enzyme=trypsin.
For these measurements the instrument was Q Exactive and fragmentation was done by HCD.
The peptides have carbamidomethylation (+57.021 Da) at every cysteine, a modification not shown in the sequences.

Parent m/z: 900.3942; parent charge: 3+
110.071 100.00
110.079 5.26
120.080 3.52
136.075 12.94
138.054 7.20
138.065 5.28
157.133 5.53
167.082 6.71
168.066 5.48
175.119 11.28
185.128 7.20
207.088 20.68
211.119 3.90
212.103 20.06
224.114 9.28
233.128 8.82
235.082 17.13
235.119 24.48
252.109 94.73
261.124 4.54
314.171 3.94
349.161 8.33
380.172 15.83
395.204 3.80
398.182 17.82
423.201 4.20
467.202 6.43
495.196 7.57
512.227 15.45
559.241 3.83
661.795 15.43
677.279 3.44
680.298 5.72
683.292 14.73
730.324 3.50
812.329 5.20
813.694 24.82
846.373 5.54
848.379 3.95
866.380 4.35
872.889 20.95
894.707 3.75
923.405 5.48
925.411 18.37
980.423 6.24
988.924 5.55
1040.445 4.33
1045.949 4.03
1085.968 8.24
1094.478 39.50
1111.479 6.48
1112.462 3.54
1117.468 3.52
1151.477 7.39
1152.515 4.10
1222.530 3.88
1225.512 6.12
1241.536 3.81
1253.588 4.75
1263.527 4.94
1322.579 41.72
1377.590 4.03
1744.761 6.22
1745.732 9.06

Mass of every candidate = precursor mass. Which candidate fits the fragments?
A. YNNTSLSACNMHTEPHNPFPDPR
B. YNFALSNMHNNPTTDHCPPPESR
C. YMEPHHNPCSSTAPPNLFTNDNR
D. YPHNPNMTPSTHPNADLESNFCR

The peptide is YPHNPNMTPSTHPNADLESNFCR (D). Ion types: b and y; matched: 2 for A, 3 for B, 1 for C and 20 for D.

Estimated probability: 0.99
Fragment matches: 110.071 (immonium H), 120.080 (immonium F), 136.075 (immonium Y), 175.119 (y1), 212.103 (int. NP), 224.114 (int. HN-CO), 233.128 (a2), 235.119 (int. PH), 252.109 (int. HN), 261.124 (b2), 349.161 (int. PHN), 380.172 (b3-H2O), 398.182 (b3), 423.201 (int. PSTH), 495.196 (b4-NH3), 512.227 (b4), 661.795 (y11(2+)), 680.298 (b12-H2O(2+)), 683.292 (y5), 730.324 (y12(2+)), 812.329 (y6), 813.694 (y21(3+)), 872.889 (y15(2+)), 894.707 (parent-NH3(3+)), 923.405 (y16(2+)), 925.411 (y7), 980.423 (y17-NH3(2+)), 988.924 (y17(2+)), 1040.445 (y8), 1045.949 (y18(2+)), 1085.968 (y19-NH3(2+)), 1094.478 (y19(2+)), 1111.479 (y9), 1222.530 (b11-H2O), 1225.512 (y10), 1322.579 (y11), 1377.590 (b12), 1744.761 (y15)